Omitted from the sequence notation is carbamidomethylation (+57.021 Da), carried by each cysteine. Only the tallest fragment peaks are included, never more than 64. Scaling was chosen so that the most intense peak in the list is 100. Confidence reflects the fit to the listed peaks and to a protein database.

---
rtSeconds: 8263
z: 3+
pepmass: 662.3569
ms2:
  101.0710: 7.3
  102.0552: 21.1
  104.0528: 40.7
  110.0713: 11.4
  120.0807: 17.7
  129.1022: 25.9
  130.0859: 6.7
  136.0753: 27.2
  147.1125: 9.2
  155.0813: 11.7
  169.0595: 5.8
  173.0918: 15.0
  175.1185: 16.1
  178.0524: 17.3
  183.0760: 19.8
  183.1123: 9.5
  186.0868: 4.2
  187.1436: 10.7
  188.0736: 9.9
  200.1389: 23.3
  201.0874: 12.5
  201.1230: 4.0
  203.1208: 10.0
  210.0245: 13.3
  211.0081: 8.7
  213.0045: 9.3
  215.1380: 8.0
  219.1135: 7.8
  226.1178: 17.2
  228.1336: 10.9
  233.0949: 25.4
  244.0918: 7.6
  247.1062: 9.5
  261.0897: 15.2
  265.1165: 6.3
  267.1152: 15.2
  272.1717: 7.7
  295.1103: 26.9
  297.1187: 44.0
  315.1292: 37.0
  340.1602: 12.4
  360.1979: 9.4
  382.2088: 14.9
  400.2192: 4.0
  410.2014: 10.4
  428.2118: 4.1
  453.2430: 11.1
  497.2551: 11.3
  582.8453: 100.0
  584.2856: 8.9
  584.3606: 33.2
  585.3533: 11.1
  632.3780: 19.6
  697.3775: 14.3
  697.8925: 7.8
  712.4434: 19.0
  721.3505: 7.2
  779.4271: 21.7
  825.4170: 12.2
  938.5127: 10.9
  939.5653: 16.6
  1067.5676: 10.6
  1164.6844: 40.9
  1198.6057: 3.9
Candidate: EANIYMVPQNIKPALQR
Confidence: confident, 99%
Next best: none close
PTMs: none; Chemical formula: C88H145N25O25S; Calculated monoisotopic mass: 1984.0564 Da; Precursor error: -3.8 ppm; Bond coverage: 9 of 16; Observed mass: 1984.049 Da; Residues whose order the peaks leave open: E1-A2, P8-Q9, N10-I11, K12-Q16
Ions assigned: Q immonium at 101.0710 | a1 at 102.0552 | M immonium at 104.0528 | Y immonium at 136.0753 | a2 at 173.0918 | y1 at 175.1185 | b2-H2O at 183.0760 | internal AN at 186.0868 | internal NI-CO at 200.1389 | b2 at 201.0874 | internal PQ at 226.1178 | internal NI at 228.1336 | internal YM-CO at 267.1152 | internal YM at 295.1103 | b3-H2O at 297.1187 | b3 at 315.1292 | internal PQN at 340.1602 | a4 at 400.2192 | b4-H2O at 410.2014 | b4 at 428.2118 | internal PQNI at 453.2430 | y10 2+ at 582.8453 | y11 2+ at 632.3780 | y12 2+ at 697.8925 | y6 at 712.4434 | y13 2+ at 779.4271 | y8 at 939.5653 | y10 at 1164.6844

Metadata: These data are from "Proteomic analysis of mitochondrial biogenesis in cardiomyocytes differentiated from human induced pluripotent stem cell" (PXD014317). The study covers Homo sapiens and Mus musculus. Sample conditions: material: heart; time: neonatal (postnatal day 1); extract: mitochondria-enriched protein extract. Proteins were proteolysed with trypsin. The instrument in this experiment was Q Exactive.